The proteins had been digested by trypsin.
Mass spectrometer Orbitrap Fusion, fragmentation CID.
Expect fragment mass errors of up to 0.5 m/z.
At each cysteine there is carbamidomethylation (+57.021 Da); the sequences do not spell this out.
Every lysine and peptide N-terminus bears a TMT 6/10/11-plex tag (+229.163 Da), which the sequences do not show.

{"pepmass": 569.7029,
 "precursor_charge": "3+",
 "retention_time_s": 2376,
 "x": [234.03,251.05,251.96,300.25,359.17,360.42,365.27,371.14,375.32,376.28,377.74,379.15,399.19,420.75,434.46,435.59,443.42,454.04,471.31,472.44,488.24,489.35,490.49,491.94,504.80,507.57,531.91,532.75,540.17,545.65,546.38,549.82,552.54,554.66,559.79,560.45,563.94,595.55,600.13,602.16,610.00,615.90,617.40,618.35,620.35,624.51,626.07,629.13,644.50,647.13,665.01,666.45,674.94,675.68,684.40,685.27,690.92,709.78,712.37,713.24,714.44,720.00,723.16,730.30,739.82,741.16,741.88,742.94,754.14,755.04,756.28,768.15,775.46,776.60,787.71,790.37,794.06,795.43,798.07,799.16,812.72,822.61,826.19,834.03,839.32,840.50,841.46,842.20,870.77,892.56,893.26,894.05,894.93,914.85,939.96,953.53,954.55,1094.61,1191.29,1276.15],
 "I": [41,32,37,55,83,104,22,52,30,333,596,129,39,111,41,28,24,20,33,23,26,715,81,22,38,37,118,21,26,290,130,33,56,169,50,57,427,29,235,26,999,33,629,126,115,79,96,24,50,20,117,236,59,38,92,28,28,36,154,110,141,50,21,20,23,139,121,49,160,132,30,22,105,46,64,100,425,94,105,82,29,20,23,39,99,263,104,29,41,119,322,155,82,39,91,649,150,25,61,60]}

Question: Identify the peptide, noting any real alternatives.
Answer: EIVIGVLHQLK (firm, 99%)

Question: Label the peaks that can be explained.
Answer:
b1	359.17
y1	376.28
y4^2	377.74
b6^2	420.75
y5^2	434.46
y2-H2O	471.31
y2	489.35
y2 M+1	490.49
precursor-H2O^3	563.94
b9^2	610.00
y3	617.40
b4-H2O or b10^2	666.45
y10^2	674.94
b4	684.40
b4 M+1	685.27
b6	840.50
b6 M+1	841.46
b7	953.53
b7 M+1	954.55

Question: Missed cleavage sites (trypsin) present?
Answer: No, none.

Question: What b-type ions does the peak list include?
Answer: b1, b4, b6, b7 and b9.

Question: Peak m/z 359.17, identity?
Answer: Ion: b1. m/z: 359.17. Corresponds to the first residue (E), charge 1+.

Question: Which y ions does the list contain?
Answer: y1, y2, y3, y4, y5 and y10.